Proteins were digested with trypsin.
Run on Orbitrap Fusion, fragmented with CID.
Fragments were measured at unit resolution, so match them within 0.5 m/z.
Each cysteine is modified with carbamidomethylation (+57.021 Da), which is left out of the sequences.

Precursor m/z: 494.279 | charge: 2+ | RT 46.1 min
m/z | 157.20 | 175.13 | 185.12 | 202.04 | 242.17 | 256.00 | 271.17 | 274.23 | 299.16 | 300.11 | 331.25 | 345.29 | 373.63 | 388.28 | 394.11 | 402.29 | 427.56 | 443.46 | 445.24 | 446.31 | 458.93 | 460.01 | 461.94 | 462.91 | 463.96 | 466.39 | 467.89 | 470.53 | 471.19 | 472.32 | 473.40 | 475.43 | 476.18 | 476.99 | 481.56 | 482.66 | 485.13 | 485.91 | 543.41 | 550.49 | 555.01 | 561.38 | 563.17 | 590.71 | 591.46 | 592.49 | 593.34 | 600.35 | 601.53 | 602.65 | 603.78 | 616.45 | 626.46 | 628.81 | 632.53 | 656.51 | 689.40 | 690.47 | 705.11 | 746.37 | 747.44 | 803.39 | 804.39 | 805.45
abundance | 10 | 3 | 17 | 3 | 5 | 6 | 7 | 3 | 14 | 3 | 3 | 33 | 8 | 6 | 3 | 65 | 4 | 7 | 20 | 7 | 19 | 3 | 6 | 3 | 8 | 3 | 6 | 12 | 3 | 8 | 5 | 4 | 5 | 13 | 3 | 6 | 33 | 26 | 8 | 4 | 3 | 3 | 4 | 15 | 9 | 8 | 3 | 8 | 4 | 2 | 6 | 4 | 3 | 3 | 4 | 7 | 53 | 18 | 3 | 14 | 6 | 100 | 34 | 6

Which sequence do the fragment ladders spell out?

The precursor at m/z 494.279, charge 2+, has a neutral mass of 986.543 Da.

With water plus a proton (19.018) as the starting point, the y ladder from the C-terminus reads:
y1 175.13: +156.11 = R
y2 274.23: +99.10 = V
y3 388.28: +114.05 = N
y4 445.24: +56.96 = G
y6 689.40: +244.16 = tentatively D + E, or F + P, or L/I + M, or M(+15.99) + P, order unknown
y7 746.37: +56.97 = G
y8 803.39: +57.02 = G
From the end of the y ladder to the whole peptide (MH+): 184.16 = tentatively A + L/I, or P + S, order unknown

Starting from a proton (1.007), the b series reads from the N-terminus:
b2 185.12: +184.11 = tentatively A + L/I, or P + S, order unknown
b3 242.17: +57.05 = G
b4 299.16: +56.99 = G
b6 543.41: +244.25 = tentatively D + E, or F + P, or L/I + M, or M(+15.99) + P, order unknown
b7 600.35: +56.94 = G
Spacing between the final b ion and MH+ minus water: 369.19 = an open gap

So far the sequence reads [gap 184.11]GG[gap 244.25]GNVR, with masses in place of the unread parts.

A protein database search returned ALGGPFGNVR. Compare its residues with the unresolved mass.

AL weighs 184.121, for the gap of 184.11.
PF weighs 244.121, for the gap of 244.25.
The whole peptide comes to 986.530 Da, against 986.543 measured.

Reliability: 99%
Explained peaks: 157.20: a2+ or y1-H2O+ | 175.13: y1+ | 185.12: b2+ | 242.17: b3+ | 271.17: a4+ | 274.23: y2+ | 299.16: b4+ | 345.29: y6++ | 373.63: y7++ | 388.28: y3+ | 402.29: y8++ | 445.24: y4+ | 446.31: y4+ isotope | 458.93: y9++ | 485.13: precursor-H2O++ | 543.41: b6+ | 600.35: b7+ | 601.53: b7+ isotope | 689.40: y6+ | 690.47: y6+ isotope | 746.37: y7+ | 747.44: y7+ isotope | 803.39: y8+ | 804.39: y8+ isotope